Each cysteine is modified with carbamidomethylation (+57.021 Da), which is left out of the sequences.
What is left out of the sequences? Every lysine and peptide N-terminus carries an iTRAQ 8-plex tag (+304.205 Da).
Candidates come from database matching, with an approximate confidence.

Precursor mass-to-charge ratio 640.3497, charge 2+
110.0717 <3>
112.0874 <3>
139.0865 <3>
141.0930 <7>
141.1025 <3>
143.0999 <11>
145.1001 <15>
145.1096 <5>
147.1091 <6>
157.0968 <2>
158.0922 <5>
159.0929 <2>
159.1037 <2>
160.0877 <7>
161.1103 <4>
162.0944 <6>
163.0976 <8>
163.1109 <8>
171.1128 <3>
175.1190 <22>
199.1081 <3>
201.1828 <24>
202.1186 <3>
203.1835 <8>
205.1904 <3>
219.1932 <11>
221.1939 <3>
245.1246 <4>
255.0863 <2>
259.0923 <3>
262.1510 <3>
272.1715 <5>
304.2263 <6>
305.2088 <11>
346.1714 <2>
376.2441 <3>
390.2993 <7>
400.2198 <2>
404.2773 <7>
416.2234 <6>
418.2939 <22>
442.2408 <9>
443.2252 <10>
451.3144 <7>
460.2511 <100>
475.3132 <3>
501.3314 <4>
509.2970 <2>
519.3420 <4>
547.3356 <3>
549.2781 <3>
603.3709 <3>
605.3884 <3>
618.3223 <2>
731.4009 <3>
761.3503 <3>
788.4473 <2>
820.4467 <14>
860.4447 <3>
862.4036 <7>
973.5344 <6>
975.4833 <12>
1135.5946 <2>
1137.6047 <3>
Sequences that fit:
1. LTWDPTSR - 98%
Modifications: only the fixed ones
Monoisotopic mass: 1278.6875 Da
Error: -2.1 ppm
Explained intensity: 51%
Cleavages seen: 5 of 7
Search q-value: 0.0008
Protein: Collagen alpha-1(XIV) chain (COL14A1, Q05707)
Protein's organism: Homo sapiens
Observed mass: 1278.685 Da
Order not fixed by the main ion series: W3-D4, P5-T6
Matched peaks: y1 = 175.1190 | y2 = 262.1510 | y4 = 460.2511 | y6 = 761.3503 | y7 = 862.4036 | b1 = 418.2939 | b2 = 519.3420 | b4 = 820.4467 | y1-NH3 = 158.0922 | y2-NH3 = 245.1246 | y3-NH3 = 346.1714 | y4-H2O = 442.2408 | y4-NH3 = 443.2252 | b2-H2O = 501.3314 | a1 = 390.2993 | internal PT-CO = 171.1128 | internal PT = 199.1081 | imm(R-NH3) = 112.0874 | imm(W) = 159.0929 | cleaved tag = 305.2088

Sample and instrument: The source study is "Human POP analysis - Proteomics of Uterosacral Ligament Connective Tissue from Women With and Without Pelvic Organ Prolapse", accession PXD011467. The analysed material came from Homo sapiens. Conditions of this sample: material: uterosacral ligament connective tissue. The digestion used trypsin. Instrument for these spectra: Q Exactive.